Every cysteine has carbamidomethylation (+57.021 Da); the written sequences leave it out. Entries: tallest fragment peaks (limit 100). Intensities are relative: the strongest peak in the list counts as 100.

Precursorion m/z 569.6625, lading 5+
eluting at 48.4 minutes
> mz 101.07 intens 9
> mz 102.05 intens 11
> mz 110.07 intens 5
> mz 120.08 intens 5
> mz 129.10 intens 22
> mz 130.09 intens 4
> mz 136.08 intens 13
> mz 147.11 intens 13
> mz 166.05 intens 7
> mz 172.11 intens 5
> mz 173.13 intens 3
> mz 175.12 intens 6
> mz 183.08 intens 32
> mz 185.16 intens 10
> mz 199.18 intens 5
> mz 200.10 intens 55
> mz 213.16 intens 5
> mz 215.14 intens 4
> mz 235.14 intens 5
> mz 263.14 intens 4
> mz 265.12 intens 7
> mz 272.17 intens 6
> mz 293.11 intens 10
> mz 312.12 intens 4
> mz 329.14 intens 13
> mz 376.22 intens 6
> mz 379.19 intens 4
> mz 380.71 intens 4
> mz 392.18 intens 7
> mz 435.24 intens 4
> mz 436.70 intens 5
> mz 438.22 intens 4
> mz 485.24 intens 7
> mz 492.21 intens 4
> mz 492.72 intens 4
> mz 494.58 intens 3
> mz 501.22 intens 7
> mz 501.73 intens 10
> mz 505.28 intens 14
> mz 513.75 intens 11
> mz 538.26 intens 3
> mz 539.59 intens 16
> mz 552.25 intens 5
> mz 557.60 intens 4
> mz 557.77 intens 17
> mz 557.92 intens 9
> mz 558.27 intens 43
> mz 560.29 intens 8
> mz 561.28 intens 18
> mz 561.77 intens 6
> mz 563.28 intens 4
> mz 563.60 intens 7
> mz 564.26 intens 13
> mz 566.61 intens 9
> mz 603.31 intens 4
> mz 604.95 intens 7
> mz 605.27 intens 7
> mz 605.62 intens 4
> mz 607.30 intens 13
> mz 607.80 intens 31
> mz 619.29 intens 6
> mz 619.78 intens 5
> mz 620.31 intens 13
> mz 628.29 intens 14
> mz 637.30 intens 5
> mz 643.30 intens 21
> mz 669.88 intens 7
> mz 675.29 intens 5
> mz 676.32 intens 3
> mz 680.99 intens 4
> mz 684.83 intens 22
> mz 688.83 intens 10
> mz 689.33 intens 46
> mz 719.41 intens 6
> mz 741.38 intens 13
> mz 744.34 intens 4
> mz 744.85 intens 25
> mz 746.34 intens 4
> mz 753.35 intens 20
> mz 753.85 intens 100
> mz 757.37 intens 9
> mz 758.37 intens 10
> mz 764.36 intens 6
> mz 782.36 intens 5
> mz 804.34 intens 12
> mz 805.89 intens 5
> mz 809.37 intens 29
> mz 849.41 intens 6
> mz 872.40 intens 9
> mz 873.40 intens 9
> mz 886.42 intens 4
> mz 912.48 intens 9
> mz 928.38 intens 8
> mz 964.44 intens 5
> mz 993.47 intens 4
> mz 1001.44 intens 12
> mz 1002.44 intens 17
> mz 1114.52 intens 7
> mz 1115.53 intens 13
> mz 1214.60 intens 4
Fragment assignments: 175.12 y1, 380.71 y6^2, 438.22 y7^2, 564.26 y9^2, 628.29 y10^2, 684.83 y11^2, 741.38 y12^2, 494.58 y12^3, 805.89 y13^2, 849.41 y14^2, 566.61 y14^3, 604.95 y15^3, 964.44 y16^2, 643.30 y16^3, 680.99 y17^3, 552.25 y23^5, 675.29 b6, 804.34 b7, 619.29 y10-H2O^2, 619.78 y10-NH3^2, 676.32 y11-NH3^2, 265.12 b5-NH3^2, 329.14 b6-H2O^2, 101.07 imm. Q, 102.05 imm. E, 110.07 imm. H
First choice: SNKESEEIDDSEIIQHDDSDRLNR
Match probability: 99%
Elemental formula: C113H182N36O50
Matched intensity: 20%
Bond coverage: 14 of 23
Precursor neutral mass: 2843.276 Da
Order not fixed by the main ion series: N2-E6, H16-D17, S19-N23
Likely co-fragmented peptide: AQEYVIEDHGQYPR/3 at m/z 568.94, with 200.10 b2, 272.17 y2, 435.24 y3, 620.31 y5, 757.37 y6, 872.40 y7, 1001.44 y8, 1114.52 y9

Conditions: The enzyme used for digestion was trypsin. Instrument: Orbitrap Exploris 480; fragmentation: HCD.